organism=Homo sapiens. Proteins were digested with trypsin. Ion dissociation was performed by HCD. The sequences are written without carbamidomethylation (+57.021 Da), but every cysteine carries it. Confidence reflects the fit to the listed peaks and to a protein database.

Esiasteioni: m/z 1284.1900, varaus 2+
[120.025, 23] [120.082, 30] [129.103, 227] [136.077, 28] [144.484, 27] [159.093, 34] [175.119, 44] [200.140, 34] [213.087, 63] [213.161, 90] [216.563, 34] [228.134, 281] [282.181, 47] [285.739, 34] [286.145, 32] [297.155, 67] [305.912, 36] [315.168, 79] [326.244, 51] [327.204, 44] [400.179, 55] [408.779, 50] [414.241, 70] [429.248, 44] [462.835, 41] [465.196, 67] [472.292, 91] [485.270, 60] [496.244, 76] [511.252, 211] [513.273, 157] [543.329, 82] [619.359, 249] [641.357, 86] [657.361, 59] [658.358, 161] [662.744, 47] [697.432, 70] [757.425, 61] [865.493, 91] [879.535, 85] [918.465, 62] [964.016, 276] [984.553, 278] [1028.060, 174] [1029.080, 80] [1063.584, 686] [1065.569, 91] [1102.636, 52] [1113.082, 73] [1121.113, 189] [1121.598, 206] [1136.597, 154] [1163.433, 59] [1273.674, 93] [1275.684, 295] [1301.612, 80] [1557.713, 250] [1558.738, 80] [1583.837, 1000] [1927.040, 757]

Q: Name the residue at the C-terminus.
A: R = arginine.

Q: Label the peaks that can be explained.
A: y1 +R 175.119, y5 619.359, y7 +FV 865.493, y9 +AE 1065.569, y10 +A 1136.597, y11 +H 1273.674, y14 +PNV 1583.837, y17 +PFV 1927.040, y17++ 964.016, y18++ +K 1028.060, y19++ +A 1063.584, y20++ +N[Deamidated] 1121.113, b2 +LN 228.134, b3 +V 327.204, b5 +N[Deamidated]A 513.273, b6 +K 641.357, b9 +PFV 984.553, b5-NH3 496.244, a2 200.140, a5 485.270, precursor-NH3++ 1275.684, int. N[Deamidated]AK 315.168, int. KPFV 472.292, imm F 120.082

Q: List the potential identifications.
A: LNVN[Deamidated]AKPFVPNVHAAEFVPSFLR
Conf.: 99%

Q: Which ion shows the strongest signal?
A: m/z 1583.837, ion y14, the last 14 residues (PNVHAAEFVPSFLR), charge 1+.

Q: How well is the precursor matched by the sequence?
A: The theoretical value, m/z 1284.1921, yields a relative error of -1.6 ppm.

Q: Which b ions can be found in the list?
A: b2, b3, b5, b6 and b9.